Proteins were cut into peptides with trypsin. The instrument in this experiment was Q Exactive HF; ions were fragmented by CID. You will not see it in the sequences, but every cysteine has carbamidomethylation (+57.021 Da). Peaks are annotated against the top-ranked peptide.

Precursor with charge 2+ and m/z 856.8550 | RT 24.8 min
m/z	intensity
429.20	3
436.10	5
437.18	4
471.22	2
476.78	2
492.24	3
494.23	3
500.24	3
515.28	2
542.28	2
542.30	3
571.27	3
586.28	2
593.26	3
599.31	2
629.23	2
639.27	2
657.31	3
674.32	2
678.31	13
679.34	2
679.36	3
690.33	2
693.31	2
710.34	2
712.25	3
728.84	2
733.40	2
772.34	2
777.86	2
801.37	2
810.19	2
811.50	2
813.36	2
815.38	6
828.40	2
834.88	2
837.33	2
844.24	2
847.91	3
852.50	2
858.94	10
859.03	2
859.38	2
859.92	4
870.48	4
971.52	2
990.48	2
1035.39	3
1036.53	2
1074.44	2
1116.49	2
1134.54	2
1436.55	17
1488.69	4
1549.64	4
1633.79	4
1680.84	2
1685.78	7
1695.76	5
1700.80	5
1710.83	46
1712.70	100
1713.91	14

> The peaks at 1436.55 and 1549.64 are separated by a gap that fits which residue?
Taking the difference yields 113.09, in agreement with leucine or isoleucine (L/I), residue mass 113.08.

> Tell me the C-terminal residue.
Arginine (R).

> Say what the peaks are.
y4 492.24 | y6 815.38 | y8 1116.49 | y10 1436.55 | y11 1549.64 | b3 437.18 | b5 712.25 | b7 1035.39 | prec 1712.70

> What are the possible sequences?
#1 YLCCDWHWTTDR	99%

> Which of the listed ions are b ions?
b3, b5 and b7.

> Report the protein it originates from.
Elongator complex protein 1 (Elp1, Q7TT37), residues 368 to 379.

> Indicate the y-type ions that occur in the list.
y4, y6, y8, y10 and y11.